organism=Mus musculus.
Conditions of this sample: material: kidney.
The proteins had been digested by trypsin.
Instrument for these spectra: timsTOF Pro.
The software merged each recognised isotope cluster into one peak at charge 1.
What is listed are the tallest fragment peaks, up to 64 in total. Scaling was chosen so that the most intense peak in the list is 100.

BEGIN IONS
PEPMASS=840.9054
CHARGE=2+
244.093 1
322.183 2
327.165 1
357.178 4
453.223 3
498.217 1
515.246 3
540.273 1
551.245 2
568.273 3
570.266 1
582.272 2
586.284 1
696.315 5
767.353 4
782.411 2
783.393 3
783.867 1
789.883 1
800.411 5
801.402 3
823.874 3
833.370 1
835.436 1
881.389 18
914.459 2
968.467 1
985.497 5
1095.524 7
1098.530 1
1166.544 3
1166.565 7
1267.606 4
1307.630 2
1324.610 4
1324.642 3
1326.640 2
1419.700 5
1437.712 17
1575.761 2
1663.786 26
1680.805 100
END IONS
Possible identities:
#1 DQLGTAK(hib)NANEMFR | good, 90%
Elemental formula: C70H113N21O25S; Error: +1.5 ppm; Intensity explained: 78%; Cleavages seen: 12 of 13; Protein: Cytoplasmic dynein 1 heavy chain 1 (Dync1h1, Q9JHU4); Neutral mass: 1679.796 Da; Order not fixed by the main ion series: F13-R14
Matched peaks: b2 (244.093), y2 (322.183), b3 (357.178), y3 (453.223), b5-NH3 (498.217), b5 (515.246), b6-H2O (568.273), y4 (582.272), b6 (586.284), y5 (696.315), y6 (767.353), b7-H2O (782.411), y13^2+ (783.393), b7 (800.411), y7 (881.389), b8 (914.459), b9-NH3 (968.467), b9 (985.497), y8 (1095.524), y9 (1166.565), y10 (1267.606), y11 (1324.642), y12-H2O (1419.700), y12 (1437.712), precursor (1680.805)